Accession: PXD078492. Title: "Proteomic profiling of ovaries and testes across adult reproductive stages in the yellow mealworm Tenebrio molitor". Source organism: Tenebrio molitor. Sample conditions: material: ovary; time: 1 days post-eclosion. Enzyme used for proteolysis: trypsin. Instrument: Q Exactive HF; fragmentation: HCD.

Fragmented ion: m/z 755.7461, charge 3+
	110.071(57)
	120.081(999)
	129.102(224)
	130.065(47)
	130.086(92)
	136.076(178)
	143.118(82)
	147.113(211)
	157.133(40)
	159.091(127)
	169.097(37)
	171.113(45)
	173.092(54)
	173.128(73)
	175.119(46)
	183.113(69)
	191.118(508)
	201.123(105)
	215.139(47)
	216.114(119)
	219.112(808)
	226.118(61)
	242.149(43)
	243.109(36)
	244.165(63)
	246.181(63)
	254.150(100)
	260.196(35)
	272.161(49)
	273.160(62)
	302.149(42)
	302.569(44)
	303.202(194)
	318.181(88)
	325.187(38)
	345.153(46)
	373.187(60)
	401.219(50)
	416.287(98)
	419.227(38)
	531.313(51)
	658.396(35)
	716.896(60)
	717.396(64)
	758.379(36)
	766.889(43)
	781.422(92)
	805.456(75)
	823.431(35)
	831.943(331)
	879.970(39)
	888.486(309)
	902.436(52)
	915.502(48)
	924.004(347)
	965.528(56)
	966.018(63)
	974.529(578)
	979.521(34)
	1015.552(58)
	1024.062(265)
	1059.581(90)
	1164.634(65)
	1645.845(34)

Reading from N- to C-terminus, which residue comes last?
It is lysine (K).

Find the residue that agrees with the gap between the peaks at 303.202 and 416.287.
They sit 113.085 apart, and that matches leucine or isoleucine (L/I) (residue mass 113.084).

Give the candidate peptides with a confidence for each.
FAVTALTETLRQEFNQLGVK
Conf.: high, 99%

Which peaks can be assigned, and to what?
  120.081 F immonium
  219.112 b2
  974.529 y17²⁺
  191.118 a2
  924.004 y16²⁺
  831.943 y14²⁺
  888.486 y15²⁺
  1024.062 y18²⁺
  129.102 y1-H2O
  147.113 y1
  303.202 y3
  201.123 VT internal
  254.150 AVT-H2O internal
  416.287 y4
  130.086 y1-NH3
  781.422 y13²⁺
  1059.581 y19²⁺
  318.181 b3
  143.118 AV-CO internal
  805.456 y7
  173.128 VT-CO internal
  183.113 VT-H2O internal
  717.396 y12²⁺ M+1
  966.018 y17-NH3²⁺
  246.181 y2
  716.896 y12²⁺
  1015.552 y18-NH3²⁺
  965.528 y17-H2O²⁺
  173.092 TA internal
  401.219 b4-H2O
  272.161 AVT internal
  215.139 LT internal
  171.113 AV internal
  242.149 QL internal
  879.970 y15-NH3²⁺
  419.227 b4
  243.109 NQ internal
  823.431 y14-NH3²⁺
  1645.845 y14-NH3

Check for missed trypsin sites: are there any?
Missed cleavages: 1; C-terminal to R11.

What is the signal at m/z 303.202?
What appears at m/z 303.202 is y3, namely the last 3 residues (GVK), charge 1+.

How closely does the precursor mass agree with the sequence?
Against the calculated m/z of 755.7461, the error is 0.0 ppm.